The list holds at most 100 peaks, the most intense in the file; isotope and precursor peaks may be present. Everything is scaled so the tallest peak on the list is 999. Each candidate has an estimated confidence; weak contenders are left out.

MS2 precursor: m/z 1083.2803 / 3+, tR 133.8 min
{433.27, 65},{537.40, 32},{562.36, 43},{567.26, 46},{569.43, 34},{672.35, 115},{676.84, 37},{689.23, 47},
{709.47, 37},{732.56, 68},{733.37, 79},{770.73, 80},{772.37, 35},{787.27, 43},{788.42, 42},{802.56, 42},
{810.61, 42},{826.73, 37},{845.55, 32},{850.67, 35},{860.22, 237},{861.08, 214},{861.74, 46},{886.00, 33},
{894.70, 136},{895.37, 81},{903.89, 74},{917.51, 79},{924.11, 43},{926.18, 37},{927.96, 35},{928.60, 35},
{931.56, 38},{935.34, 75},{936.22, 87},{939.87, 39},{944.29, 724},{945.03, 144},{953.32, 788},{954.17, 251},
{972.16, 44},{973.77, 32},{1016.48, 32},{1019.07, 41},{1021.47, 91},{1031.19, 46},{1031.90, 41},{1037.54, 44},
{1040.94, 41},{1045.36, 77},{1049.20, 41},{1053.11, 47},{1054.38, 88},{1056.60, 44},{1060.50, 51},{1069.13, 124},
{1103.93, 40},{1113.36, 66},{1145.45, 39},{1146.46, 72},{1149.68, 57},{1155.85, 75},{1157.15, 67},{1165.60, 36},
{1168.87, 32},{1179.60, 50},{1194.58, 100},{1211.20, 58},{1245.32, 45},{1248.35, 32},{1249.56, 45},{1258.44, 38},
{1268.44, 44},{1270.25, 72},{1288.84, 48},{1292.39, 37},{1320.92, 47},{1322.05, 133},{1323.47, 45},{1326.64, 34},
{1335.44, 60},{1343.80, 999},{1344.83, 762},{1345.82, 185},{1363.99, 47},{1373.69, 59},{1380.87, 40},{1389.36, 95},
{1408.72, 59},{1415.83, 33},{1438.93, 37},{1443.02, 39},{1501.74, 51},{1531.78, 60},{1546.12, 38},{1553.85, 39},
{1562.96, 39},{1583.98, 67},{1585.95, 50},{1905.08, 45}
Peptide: GGK(tmt)PGLTIQAPQLEVSVPSANIEGLEGK(tmt), probability 45%; alternatively anything else, probability 55%
Neutral mass: 3246.819 Da
Fragment annotation:
y11^2+ 672.35
b11 1249.56
b15^2+ 860.22
b17 1905.08
b22^2+ 1194.58
b25^2+ 1343.80
b8-H2O 935.34
b16-H2O^2+ or b16-NH3^2+ 894.70
y16^2+ or b8-NH3 936.22
b17-H2O^2+ or b17-NH3^2+ 944.29
b8 or b17^2+ 953.32

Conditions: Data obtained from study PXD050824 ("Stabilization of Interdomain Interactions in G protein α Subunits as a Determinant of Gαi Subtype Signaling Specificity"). The sample is from Homo sapiens. Enzymatic digestion was performed using trypsin. The measurements used Orbitrap Fusion as the mass spectrometer and CID for fragmentation. Expect fragment mass errors of up to 0.5 m/z.